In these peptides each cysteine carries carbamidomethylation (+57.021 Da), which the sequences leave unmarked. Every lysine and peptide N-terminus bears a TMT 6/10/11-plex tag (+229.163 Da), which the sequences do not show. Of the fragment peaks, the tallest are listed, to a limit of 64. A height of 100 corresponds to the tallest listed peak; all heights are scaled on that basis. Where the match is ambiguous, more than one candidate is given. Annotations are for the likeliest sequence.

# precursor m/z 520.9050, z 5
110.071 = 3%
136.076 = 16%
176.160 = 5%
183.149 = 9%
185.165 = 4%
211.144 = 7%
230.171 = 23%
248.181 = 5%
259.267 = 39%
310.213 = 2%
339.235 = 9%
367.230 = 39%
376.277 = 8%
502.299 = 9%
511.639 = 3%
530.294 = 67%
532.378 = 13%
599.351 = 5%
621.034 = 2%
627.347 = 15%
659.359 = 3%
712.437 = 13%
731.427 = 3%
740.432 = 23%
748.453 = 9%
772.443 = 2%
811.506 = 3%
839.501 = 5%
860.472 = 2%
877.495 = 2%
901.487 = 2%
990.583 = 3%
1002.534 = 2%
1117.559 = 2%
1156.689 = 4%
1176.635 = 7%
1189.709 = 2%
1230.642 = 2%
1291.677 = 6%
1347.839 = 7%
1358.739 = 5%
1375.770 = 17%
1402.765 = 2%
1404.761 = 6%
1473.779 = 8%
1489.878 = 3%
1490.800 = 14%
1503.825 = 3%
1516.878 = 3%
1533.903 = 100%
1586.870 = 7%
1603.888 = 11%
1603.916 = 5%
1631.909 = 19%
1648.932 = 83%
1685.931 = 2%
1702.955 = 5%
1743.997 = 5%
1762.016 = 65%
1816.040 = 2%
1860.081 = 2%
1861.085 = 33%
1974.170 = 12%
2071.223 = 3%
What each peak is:
  376.28 y1
  532.38 y2
  748.45 y4
  877.50 y5
  990.58 y6
  1347.84 y7
  1533.90 y9
  1648.93 y10
  1762.02 y11
  1861.09 y12
  621.03 y12(3+)
  1974.17 y13
  2071.22 y14
  367.23 b1
  530.29 b2
  627.35 b3
  740.43 b4
  839.50 b5
  731.43 y4-NH3
  860.47 y5-NH3
  1516.88 y9-NH3
  1631.91 y10-NH3
  1744.00 y11-H2O
  339.24 a1
  502.30 a2
  599.35 a3
  712.44 a4
  811.51 a5
  183.15 PL-CO internal
  211.14 PL internal
  310.21 PLV internal
  659.36 N(+0.98)GEK internal
  110.07 imm(H)
  136.08 imm(Y)
  230.17 intact tag
Best candidate: HYPLVIN(+0.98)GEKIETDRK - 0.95
Molecular formula: C109[13C]12H197N26[15N]3O33
Calculated mass: 2599.4942 Da
Precursor error: -2.2 ppm
Share of listed intensity explained: 78%
Bond coverage: 13 of 15
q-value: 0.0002
Source protein: 1-pyrroline-5-carboxylate dehydrogenase (rocA, P39634)
Taxon: Bacillus subtilis
Residues the ladder does not order: G8-E9, T13-D14

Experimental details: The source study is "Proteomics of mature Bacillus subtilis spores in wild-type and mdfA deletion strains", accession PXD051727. The sample was sourced from Bacillus subtilis PY79. Sample details: strain: PY79; material: mature spores; extract: high pH reversed-phase peptide fraction; fraction: 4. Enzymatic digestion was performed using trypsin. Spectrometer: Orbitrap Fusion.